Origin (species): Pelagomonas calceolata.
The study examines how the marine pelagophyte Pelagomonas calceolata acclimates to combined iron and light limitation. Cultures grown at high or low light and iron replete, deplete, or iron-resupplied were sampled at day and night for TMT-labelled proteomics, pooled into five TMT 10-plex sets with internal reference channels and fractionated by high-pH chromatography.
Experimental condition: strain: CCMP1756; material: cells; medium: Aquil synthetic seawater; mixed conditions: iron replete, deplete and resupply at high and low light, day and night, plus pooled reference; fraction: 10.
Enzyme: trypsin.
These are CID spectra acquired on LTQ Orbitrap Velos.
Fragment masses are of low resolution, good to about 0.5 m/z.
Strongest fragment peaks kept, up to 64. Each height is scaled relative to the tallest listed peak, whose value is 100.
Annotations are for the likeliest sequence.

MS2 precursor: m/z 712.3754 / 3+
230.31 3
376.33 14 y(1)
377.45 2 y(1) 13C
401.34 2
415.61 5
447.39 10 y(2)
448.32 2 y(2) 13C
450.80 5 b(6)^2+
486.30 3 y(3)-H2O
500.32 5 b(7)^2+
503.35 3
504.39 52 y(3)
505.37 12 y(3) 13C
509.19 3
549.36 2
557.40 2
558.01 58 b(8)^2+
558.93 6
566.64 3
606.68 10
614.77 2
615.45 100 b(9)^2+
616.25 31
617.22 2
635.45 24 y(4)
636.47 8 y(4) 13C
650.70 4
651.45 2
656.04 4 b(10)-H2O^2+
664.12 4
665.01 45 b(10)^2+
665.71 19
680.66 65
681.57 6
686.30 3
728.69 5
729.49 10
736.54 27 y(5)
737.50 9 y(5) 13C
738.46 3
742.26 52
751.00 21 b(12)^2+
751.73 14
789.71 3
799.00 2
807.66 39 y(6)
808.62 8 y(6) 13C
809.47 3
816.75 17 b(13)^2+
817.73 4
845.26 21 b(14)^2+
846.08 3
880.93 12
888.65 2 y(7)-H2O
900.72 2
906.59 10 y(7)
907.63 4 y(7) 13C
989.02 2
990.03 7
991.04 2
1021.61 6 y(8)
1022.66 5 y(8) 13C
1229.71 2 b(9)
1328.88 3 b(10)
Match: [TMT6plex]-ARENEAVDDVATMGAK[TMT6plex]
How sure: very strong, 99%
Next best: -
Modifications: a TMT 6/10/11-plex tag on the N-terminus and a TMT 6/10/11-plex tag on K16
Formula: C83[13C]8H153N23[15N]2O31S
Precursor error: -2.4 ppm
Explained intensity: 63%
Bonds covered: 10 of 15
Protein: Sulfatase-modifying factor enzyme domain-containing protein (PECAL_1P08690, A0A8J2S4D9)